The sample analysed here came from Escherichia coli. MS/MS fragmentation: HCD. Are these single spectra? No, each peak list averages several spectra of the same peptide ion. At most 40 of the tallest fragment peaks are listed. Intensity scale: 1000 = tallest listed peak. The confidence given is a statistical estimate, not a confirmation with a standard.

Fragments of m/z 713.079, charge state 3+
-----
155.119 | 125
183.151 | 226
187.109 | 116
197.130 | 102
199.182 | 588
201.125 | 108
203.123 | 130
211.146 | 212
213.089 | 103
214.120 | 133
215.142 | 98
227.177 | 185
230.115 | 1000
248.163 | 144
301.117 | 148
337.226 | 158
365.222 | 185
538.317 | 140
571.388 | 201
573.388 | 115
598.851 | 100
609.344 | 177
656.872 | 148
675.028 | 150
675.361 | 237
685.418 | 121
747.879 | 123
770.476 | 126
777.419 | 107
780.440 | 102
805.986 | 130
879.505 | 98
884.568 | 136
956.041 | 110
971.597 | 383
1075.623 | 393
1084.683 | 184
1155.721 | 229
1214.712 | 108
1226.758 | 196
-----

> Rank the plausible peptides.
- LLDNAAAD[Methyl]LAAISGQKPLITK	high

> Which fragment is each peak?
199.18 → a2
214.12 → internal AAA
227.18 → b2
248.16 → y2
301.12 → internal DNA
571.39 → y5
805.99 → y16²⁺
884.57 → y8
956.04 → y19²⁺
971.60 → y9
1084.68 → y10
1155.72 → y11
1226.76 → y12

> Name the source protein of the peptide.
Large ribosomal subunit protein uL5 (rplE, P62399), residues 49 to 69.

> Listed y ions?
y2, y5, y8, y9, y10, y11, y12, y16 and y19.